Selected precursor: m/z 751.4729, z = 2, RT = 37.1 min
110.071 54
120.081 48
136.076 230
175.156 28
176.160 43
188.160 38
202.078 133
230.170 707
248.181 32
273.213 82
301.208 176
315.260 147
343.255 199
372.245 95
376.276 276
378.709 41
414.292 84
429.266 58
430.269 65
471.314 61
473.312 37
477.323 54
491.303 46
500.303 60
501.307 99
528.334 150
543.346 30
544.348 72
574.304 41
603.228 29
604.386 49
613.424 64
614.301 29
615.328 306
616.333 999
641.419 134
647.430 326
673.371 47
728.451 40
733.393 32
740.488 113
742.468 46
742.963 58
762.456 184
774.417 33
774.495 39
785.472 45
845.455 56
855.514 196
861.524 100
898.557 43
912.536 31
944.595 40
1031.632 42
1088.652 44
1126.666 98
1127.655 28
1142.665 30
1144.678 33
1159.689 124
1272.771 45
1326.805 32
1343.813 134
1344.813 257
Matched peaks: 376.28 -> y1 | 477.32 -> y2 | 647.43 -> y4 | 762.46 -> y5 | 861.52 -> y6 | 1088.65 -> y8 | 1159.69 -> y9 | 343.26 -> b1 | 414.29 -> b2 | 528.33 -> b3 | 641.42 -> b4 | 740.49 -> b5 | 855.51 -> b6 | 912.54 -> b7 | 1126.67 -> b9 | 1142.67 -> y9-NH3 | 315.26 -> a1 | 613.42 -> a4 | 742.47 -> precursor-H2O^2+ | 742.96 -> precursor-NH3^2+ | 230.17 -> tag ion
Sequences that fit:
1) (+229.16)-IANIVN(+0.98)GLTK(+229.16) - secure
Molecular formula: C62[13C]8H122N14[15N]2O19
Intensity explained: 45%
Bonds covered: 9 of 9
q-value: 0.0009
Order not shown by the fragments: none

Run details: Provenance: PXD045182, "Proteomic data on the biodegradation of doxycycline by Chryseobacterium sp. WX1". The specimen is from Chryseobacterium sp. P567. Sample details: strain: WX1; material: cells; time: 24 h; medium: doxycycline degradation medium. Digested with trypsin. The instrument was Orbitrap Exploris 480, and the fragmentation method was HCD.